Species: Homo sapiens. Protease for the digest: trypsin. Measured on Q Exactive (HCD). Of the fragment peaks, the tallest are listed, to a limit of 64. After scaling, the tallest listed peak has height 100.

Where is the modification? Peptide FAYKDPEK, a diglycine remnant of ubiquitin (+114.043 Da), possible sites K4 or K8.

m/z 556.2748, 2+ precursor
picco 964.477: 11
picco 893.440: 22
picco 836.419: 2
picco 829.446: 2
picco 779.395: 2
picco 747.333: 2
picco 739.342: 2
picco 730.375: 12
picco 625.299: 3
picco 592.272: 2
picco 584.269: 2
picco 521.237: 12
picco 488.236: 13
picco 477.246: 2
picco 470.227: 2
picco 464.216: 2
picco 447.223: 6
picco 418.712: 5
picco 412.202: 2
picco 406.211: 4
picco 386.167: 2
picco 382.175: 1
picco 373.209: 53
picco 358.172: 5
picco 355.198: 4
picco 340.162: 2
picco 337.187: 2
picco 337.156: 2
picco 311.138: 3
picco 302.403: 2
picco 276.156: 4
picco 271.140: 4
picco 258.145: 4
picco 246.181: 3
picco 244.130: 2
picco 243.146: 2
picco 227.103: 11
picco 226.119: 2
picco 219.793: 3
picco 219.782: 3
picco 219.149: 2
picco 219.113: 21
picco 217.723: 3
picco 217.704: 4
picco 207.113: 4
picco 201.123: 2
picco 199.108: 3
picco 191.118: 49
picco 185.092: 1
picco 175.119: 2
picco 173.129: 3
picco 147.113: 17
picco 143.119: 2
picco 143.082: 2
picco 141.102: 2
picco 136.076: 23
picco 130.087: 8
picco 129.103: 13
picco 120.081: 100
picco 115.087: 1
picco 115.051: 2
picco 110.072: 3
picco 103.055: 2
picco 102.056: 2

The site turns out to be K4: FAYK[+114.0429]DPEK. y1 at 147.113, y3 at 373.209 and y4 at 488.236 can be explained by K4 but not by K8.

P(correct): 0.99
Fragment matches: 147.113 is y1, 276.156 is y2, 373.209 is y3, 488.236 is y4, 730.375 is y5, 893.440 is y6, 447.223 is y6++, 964.477 is y7, 219.113 is b2, 382.175 is b3, 739.342 is b5, 129.103 is y1-H2O, 130.087 is y1-NH3, 258.145 is y2-H2O, 355.198 is y3-H2O, 470.227 is y4-H2O, 191.118 is a2, 199.108 is PE-CO internal, 227.103 is PE internal, 358.172 is K[+114.0429]D internal, 406.211 is YK[+114.0429] internal, 477.246 is AYK[+114.0429] internal, 521.237 is YK[+114.0429]D internal, 584.269 is K[+114.0429]DPE internal, 592.272 is AYK[+114.0429]D internal, 102.056 is imm(E), 120.081 is imm(F), 136.076 is imm(Y)